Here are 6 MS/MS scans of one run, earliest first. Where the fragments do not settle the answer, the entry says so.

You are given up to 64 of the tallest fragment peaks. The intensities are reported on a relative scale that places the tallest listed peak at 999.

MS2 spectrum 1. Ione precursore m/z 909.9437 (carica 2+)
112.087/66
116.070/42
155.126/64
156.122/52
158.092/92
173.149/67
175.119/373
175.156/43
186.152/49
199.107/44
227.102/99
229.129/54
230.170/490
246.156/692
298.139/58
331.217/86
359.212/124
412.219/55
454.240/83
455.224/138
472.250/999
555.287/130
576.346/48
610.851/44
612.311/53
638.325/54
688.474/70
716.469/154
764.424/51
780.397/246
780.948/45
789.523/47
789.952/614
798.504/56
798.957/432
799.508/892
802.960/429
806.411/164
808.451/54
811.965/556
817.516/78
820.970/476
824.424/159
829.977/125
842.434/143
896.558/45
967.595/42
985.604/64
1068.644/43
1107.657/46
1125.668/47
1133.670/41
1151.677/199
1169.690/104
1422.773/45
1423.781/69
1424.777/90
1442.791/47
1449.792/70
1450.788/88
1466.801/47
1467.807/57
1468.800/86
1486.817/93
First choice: [TMT6plex]-EK[TMT6plex]T[Phospho]PATT[Phospho]PEAR
Match confidence: possible
Next best: [TMT6plex]-EK[TMT6plex]TPAT[Phospho]T[Phospho]PEAR - possible
Assignments, taking the likeliest candidate: 112.087 immonium R-NH3 | 158.092 y1-NH3 | 175.119 y1 | 199.107 int. PE-CO | 227.102 int. PE | 229.129 y2-NH3 | 230.170 tag ion | 246.156 y2 | 298.139 int. PEA | 331.217 a1 | 359.212 b1 | 454.240 y4-H2O | 455.224 y4-NH3 | 472.250 y4 | 555.287 y5-H3PO4 | 688.474 a2 | 716.469 b2 | 799.508 b3-H3PO4 | 824.424 y8-H3PO4 | 896.558 b4-H3PO4 | 967.595 b5-H3PO4 | 1068.644 b6-H3PO4

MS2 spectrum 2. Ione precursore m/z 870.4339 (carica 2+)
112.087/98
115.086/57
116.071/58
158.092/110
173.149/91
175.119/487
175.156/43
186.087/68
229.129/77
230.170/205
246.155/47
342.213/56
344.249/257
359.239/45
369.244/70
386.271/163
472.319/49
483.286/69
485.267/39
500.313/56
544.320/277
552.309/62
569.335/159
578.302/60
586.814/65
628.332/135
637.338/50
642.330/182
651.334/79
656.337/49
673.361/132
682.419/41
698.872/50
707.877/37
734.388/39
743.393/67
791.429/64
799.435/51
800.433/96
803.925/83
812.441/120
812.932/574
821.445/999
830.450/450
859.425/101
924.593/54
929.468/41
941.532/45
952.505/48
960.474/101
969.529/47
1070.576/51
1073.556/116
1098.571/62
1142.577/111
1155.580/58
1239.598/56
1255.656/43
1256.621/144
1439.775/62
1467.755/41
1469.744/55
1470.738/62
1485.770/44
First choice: [TMT6plex]-RNS[Phospho]LTGEEGQLAR
Match confidence: confident
Next best: -
Elemental formula: C65[13C]4H120N22[15N]O27P
Share of listed intensity explained: 57%
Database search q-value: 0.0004
Assignments: 112.087 immonium R-NH3 | 158.092 y1-NH3 | 175.119 y1 | 186.087 int. GQ | 229.129 y2-NH3 | 230.170 tag ion | 246.155 y2 | 342.213 y3-NH3 | 359.239 y3 | 386.271 b1 | 472.319 a2 | 483.286 b2-NH3 | 485.267 b7-H3PO4²⁺ | 500.313 b2 | 544.320 y5 | 569.335 b3-H3PO4 | 578.302 b9-H3PO4²⁺ | 642.330 b10-H3PO4²⁺ | 656.337 y6-NH3 | 673.361 y6 | 682.419 b4-H3PO4 | 698.872 b11-H3PO4²⁺ | 734.388 b12-H3PO4²⁺ | 821.445 precursor-H3PO4²⁺ | 859.425 y8 | 960.474 y9 | 969.529 b7-H3PO4 | 1073.556 y10 | 1098.571 b8-H3PO4 | 1142.577 y11-H3PO4 | 1256.621 y12-H3PO4

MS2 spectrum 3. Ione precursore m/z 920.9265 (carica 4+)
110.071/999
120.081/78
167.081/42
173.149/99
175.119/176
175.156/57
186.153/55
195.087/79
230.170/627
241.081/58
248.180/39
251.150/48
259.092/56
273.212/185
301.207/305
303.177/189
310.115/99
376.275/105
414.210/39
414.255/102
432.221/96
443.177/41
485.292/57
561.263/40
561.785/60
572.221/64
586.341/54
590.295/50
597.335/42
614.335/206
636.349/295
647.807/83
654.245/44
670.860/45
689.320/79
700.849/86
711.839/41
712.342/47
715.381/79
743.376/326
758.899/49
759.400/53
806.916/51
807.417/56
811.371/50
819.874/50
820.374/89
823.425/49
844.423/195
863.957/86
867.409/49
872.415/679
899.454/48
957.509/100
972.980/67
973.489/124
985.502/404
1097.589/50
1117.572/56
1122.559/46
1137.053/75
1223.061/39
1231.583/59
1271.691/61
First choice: [TMT6plex]-APSEEELHGDQTDFGQGSQS[Phospho]PQK[TMT6plex]QEEQR
Match confidence: probable
Next best: -
Elemental formula: C144[13C]8H237N42[15N]2O60P
Share of listed intensity explained: 84%
Assignments: 110.071 immonium H | 120.081 immonium F | 175.119 y1 | 195.087 int. HG | 230.170 tag ion | 241.081 int. EE-H2O | 251.150 int. LH | 259.092 int. EE | 273.212 a1 | 301.207 b1 | 303.177 y2 | 310.115 int. HGD | 414.210 y3-H2O | 432.221 y3 | 443.177 int. PSEE | 485.292 b3 | 561.263 y4 | 561.785 b8²⁺ | 572.221 int. PSEEE | 586.341 a4 | 590.295 b9²⁺ | 614.335 b4 | 636.349 y8²⁺ | 647.807 b10²⁺ | 670.860 y9-H3PO4²⁺ | 689.320 y5 | 711.839 b11²⁺ | 712.342 b11²⁺+i | 715.381 a5 | 743.376 b5 | 806.916 y12-H3PO4²⁺ | 807.417 y12-H3PO4²⁺+i | 819.874 b13²⁺ | 820.374 b13²⁺+i | 844.423 a6 | 872.415 b6 | 899.454 y14-H3PO4²⁺ | 957.509 a7 | 972.980 y15-H3PO4²⁺ | 973.489 y15-H3PO4²⁺+i | 985.502 b7 | 1122.559 b8 | 1271.691 y8

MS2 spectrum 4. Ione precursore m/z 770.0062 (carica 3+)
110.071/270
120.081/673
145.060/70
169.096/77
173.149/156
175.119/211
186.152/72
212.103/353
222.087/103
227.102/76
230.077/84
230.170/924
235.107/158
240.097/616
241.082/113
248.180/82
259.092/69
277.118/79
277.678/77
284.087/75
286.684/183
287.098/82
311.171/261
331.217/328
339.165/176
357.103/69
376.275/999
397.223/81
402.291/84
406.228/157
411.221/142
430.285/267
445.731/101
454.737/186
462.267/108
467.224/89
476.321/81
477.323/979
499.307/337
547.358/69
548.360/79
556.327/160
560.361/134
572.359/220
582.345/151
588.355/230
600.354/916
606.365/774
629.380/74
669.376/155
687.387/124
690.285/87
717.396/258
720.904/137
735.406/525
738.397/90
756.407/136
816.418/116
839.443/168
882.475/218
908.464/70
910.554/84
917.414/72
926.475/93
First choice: [TMT6plex]-TVS[Phospho]TSS[Phospho]TSGNDFEETK[TMT6plex]
Match confidence: unlikely
Next best: [TMT6plex]-TVS[Phospho]TSST[Phospho]SGNDFEETK[TMT6plex] - unlikely; [TMT6plex]-TVS[Phospho]TSSTS[Phospho]GNDFEETK[TMT6plex] - unlikely; [TMT6plex]-TVST[Phospho]SS[Phospho]TSGNDFEETK[TMT6plex] - unlikely
Assignments, taking the likeliest candidate: 120.081 immonium F | 145.060 int. SG | 230.077 int. ND | 230.170 tag ion | 241.082 int. EE-H2O | 259.092 int. EE | 277.118 int. FE | 287.098 int. GND | 331.217 b1 | 376.275 y1 | 402.291 a2 | 430.285 b2 | 477.323 y2 | 499.307 b3-H3PO4 | 588.355 y3-H2O | 600.354 b4-H3PO4 | 606.365 y3 | 687.387 b5-H3PO4 | 717.396 y4-H2O | 735.406 y4 | 882.475 y5

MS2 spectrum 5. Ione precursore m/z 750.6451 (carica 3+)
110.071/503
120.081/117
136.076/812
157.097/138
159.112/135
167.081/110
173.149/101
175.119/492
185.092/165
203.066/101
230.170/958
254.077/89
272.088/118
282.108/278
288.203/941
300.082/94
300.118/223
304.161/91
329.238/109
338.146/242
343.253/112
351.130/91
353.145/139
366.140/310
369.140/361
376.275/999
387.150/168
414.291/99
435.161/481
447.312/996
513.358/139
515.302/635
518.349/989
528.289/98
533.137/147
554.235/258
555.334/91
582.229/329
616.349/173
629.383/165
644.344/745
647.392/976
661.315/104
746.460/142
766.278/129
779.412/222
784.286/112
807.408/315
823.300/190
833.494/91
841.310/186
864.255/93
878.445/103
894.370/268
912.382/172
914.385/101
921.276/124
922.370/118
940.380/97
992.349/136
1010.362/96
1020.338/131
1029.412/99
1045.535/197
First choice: [Acetyl]-ADHS[Phospho]FSDGVPS[Phospho]DSVEAAK[TMT6plex]
Match confidence: probable
Next best: [Acetyl]-ADHS[Phospho]FSDGVPSDS[Phospho]VEAAK[TMT6plex] - unlikely
Elemental formula: C86[13C]4H139N22[15N]O40P2
Share of listed intensity explained: 48%
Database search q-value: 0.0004
Assignments, taking the likeliest candidate: 110.071 immonium H | 120.081 immonium F | 157.097 int. GV | 203.066 int. SD | 230.170 tag ion | 338.146 a3 | 366.140 b3 | 376.275 y1 | 435.161 b4-H3PO4 | 447.312 y2 | 518.349 y3 | 533.137 b4 | 582.229 b5-H3PO4 | 629.383 y4-H2O | 647.392 y4 | 746.460 y5 | 784.286 b7-H3PO4 | 833.494 y6 | 841.310 b8-H3PO4 | 864.255 b7-H2O | 921.276 b8-H2O | 940.380 b9-H3PO4 | 1020.338 b9-H2O

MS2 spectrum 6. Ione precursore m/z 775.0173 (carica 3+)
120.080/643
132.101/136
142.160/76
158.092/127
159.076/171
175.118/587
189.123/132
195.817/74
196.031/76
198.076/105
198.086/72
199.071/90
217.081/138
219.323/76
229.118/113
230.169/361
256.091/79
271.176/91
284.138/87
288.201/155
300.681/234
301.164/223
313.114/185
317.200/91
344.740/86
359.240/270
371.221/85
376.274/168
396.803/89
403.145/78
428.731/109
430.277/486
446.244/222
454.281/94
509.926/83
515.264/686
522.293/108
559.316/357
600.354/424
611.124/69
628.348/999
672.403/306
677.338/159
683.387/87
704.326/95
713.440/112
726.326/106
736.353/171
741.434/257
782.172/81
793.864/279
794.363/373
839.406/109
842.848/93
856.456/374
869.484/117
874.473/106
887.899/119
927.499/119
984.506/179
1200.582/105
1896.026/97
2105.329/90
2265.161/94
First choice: [TMT6plex]-SES[Phospho]LIDASEDS[Phospho]QLEAAIR
Match confidence: confident
Next best: -
Elemental formula: C87[13C]4H154N23[15N]O42P2
Share of listed intensity explained: 55%
Assignments: 158.092 y1-NH3 | 159.076 int. AS | 175.118 y1 | 199.071 int. SE-H2O | 217.081 int. SE | 229.118 int. ID | 230.169 tag ion | 271.176 y2-NH3 | 288.201 y2 | 317.200 b1 | 359.240 y3 | 403.145 int. DASE | 430.277 y4 | 446.244 b2 | 515.264 b3-H3PO4 | 559.316 y5 | 628.348 b4-H3PO4 | 672.403 y6 | 726.326 b4 | 741.434 b5-H3PO4 | 839.406 b5 | 856.456 b6-H3PO4 | 869.484 y8-H3PO4 | 927.499 b7-H3PO4 | 984.506 y9-H3PO4 | 1200.582 y11-H3PO4

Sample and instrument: The sample comes from Homo sapiens. Recorded for this sample: strain: KKU-055; material: biliary tract cancer cells; extract: IMAC phosphopeptide enrichment. Proteolysis was carried out with trypsin. For these measurements the instrument was Q Exactive.